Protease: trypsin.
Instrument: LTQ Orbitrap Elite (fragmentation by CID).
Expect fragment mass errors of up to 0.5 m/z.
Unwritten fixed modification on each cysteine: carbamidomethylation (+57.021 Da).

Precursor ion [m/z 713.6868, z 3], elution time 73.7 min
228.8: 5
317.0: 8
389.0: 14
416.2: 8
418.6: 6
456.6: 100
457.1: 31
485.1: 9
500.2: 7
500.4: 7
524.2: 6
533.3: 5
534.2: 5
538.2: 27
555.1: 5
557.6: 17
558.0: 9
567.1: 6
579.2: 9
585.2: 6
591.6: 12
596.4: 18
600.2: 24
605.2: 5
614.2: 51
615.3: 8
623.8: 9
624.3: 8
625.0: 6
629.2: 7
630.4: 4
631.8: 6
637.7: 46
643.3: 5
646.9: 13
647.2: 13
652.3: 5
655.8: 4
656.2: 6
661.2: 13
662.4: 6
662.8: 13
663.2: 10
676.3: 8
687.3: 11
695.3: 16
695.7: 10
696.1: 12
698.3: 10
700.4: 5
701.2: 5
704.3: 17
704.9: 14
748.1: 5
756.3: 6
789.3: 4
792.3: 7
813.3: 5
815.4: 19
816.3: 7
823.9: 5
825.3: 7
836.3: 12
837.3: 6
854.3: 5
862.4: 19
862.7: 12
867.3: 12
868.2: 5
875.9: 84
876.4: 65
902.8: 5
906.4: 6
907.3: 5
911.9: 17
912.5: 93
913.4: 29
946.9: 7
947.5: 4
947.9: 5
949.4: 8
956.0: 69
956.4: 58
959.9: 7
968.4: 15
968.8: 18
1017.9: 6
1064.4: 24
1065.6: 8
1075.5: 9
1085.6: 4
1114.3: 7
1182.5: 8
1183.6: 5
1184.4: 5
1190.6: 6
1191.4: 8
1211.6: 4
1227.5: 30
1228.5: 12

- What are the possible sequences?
  DICPNHVLDYPDANVVIGK - confident, 99%

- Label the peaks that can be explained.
  y3 (317.0), b3 (389.0), y4 (416.2), y9^2 (456.6), y10^2 (538.2), b5 (600.2), b10^2 (614.2), y6 (629.2), y17^3 (637.7), y12^2 (652.3), b11^2 (662.8), y7 (700.4), y8 (815.4), y8 isotope (816.3), b7 (836.3), b7 isotope (837.3), b15^2 (862.4), y16^2 (875.9), b16^2 (911.9), y9 (912.5), y9 isotope (913.4), b8 (949.4), y17^2 (956.0), b17^2 (968.8), b9 (1064.4), b9 isotope (1065.6), y10 (1075.5), y11 (1190.6), b10 (1227.5), b10 isotope (1228.5)